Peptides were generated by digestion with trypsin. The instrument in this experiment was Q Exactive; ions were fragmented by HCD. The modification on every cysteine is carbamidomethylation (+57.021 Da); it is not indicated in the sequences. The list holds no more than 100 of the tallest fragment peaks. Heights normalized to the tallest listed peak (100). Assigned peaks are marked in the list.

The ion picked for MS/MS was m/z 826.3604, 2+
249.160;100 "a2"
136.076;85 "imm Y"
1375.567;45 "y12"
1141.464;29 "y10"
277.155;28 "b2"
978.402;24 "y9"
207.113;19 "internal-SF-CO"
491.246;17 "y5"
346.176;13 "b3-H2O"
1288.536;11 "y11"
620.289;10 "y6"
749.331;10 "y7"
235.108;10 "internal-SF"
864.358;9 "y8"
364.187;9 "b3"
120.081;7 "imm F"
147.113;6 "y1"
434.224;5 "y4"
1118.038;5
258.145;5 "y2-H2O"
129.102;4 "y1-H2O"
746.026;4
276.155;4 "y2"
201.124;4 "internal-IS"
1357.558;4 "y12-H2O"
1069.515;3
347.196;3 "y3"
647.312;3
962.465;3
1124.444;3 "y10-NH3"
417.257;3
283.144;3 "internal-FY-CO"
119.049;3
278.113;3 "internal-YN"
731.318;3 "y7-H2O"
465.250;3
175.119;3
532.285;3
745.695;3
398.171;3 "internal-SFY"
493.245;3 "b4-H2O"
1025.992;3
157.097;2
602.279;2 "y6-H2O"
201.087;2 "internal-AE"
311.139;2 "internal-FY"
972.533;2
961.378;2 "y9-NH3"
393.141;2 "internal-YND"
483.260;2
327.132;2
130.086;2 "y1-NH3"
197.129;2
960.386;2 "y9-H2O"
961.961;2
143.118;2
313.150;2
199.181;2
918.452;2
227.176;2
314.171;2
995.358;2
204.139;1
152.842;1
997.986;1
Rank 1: YISFYNDEEGSAEK (prob. 0.99)
Mods: none
Molecular formula: C73H102N16O28
Calculated mass: 1650.7049 Da
Matched intensity: 88%
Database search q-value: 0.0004
Neutral mass: 1650.706 Da